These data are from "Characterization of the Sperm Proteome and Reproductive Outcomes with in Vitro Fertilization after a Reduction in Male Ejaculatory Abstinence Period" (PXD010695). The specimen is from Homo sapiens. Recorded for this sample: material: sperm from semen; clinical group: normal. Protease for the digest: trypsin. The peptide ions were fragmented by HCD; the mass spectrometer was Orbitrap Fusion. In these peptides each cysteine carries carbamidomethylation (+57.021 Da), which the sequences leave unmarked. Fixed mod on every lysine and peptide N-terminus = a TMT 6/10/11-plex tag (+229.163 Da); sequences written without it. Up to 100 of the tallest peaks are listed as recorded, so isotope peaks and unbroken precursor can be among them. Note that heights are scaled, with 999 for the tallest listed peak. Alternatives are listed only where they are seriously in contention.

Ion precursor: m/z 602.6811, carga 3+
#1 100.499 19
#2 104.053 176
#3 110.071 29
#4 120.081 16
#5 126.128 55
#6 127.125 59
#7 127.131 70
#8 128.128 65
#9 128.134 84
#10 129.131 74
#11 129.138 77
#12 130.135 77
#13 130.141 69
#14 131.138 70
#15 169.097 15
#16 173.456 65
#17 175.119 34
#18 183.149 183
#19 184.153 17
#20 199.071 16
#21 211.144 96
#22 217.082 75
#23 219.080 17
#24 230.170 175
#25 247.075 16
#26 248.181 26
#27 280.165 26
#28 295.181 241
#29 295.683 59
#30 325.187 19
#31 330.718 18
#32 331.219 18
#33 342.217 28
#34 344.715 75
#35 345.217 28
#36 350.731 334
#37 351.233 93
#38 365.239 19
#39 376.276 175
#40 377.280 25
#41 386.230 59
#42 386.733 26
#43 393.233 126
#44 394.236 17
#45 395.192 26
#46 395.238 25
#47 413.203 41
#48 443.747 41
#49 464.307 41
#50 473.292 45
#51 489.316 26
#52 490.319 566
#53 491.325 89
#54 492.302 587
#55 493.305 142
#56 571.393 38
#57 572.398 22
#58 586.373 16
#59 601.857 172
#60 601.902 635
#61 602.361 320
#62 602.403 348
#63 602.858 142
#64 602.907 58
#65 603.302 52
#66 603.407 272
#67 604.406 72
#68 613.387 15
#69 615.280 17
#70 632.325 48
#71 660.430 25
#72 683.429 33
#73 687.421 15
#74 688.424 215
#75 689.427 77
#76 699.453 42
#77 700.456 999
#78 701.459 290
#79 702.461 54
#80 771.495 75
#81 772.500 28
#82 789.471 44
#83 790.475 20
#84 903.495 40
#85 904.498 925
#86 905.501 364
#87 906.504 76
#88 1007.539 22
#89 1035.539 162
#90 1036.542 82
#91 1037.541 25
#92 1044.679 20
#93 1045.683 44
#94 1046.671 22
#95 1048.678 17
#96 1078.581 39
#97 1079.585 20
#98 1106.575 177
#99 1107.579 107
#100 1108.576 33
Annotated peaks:
- 376.276: y1 +K
- 490.319: y2 +N
- 700.456: y4 +PL
- 350.731: y4²⁺
- 771.495: y5 +A
- 393.233: b1 +Y
- 492.302: b2 +V
- 688.424: b4 +PV
- 789.471: b5 +T
- 904.498: b6 +D
- 1035.539: b7 +M
- 1106.575: b8 +A
- 473.292: y2-NH3
- 586.373: y3-NH3
- 683.429: y4-NH3
- 342.217: y4-NH3²⁺
- 365.239: a1
- 464.307: a2
- 660.430: a4
- 1007.539: a7
- 1078.581: a8
- 169.097: internal-AP
- 183.149: internal-PL-CO
- 199.071: internal-TD-H2O
- 211.144: internal-PL
- 217.082: internal-TD
- 219.080: internal-DM-CO
- 247.075: internal-DM
- 325.187: internal-PLN
- 413.203: internal-PVTD
- 615.280: internal-PVTDMA
- 104.053: M immonium
- 230.170: whole tag
- 126.128: reporter
- 127.125: reporter
- 127.131: reporter
- 128.128: reporter
- 128.134: reporter
- 129.131: reporter
- 129.138: reporter
- 130.135: reporter
- 130.141: reporter
- 131.138: reporter
- 184.153: internal-PL-CO iso1
- 351.233: y4²⁺ iso1
- 377.280: y1 iso1
- 394.236: b1 iso1
- 491.325: y2 iso1
- 493.305: b2 iso1
- 689.427: b4 iso1
- 701.459: y4 iso1
- 702.461: y4 iso2
- 772.500: y5 iso1
- 790.475: b5 iso1
- 905.501: b6 iso1
- 906.504: b6 iso2
- 1036.542: b7 iso1
- 1037.541: b7 iso2
- 1079.585: a8 iso1
- 1107.579: b8 iso1
- 1108.576: b8 iso2
Best hit: YVPVTDMAPLNK
Est. probability: 0.99
Modifications: only the fixed ones; Molecular formula: C77[13C]8H138N16[15N]2O22S; Precursor mass error: +2.9 ppm; Explained intensity: 70%; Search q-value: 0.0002; Taxon: Homo sapiens; Neutral mass: 1805.021 Da; Residues whose order the peaks leave open: P3-V4, P9-L10